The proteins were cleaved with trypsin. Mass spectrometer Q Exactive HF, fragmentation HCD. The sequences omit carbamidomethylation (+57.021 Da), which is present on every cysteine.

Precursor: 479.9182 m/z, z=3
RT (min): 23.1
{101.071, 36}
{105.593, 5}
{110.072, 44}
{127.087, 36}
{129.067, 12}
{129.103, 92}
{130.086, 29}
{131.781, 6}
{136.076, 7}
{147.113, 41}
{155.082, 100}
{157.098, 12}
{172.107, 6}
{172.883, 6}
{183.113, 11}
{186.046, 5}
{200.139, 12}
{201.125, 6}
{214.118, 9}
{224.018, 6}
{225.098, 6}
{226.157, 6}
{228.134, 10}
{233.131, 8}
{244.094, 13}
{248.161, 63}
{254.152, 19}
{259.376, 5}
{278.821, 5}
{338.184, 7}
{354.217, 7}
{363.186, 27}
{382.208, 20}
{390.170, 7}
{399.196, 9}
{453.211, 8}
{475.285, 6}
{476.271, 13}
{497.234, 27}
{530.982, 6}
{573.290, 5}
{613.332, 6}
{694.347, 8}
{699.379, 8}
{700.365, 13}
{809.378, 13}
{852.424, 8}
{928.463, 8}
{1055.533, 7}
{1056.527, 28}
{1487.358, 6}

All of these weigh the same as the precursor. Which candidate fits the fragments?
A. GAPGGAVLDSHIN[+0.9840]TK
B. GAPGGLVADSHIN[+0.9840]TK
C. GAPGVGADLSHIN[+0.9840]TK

C, peptide GAPGVGADLSHIN[+0.9840]TK. The matched b and y ions number 8 for A, 7 for B and 10 for C.

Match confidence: 99%
Assignments: {"a2": 101.071, "immonium H": 110.072, "b2": 129.067, "y1-H2O": 129.103, "y1-NH3": 130.086, "y1": 147.113, "internal GVG": 214.118, "internal VGA": 228.134, "internal GAD": 244.094, "y2": 248.161, "internal PGV": 254.152, "internal LSH": 338.184, "y3": 363.186, "b5": 382.208, "internal DLSH": 453.211, "y4": 476.271, "internal PGVGAD": 497.234, "y5": 613.332, "y6": 700.365, "y8": 928.463, "y10": 1056.527}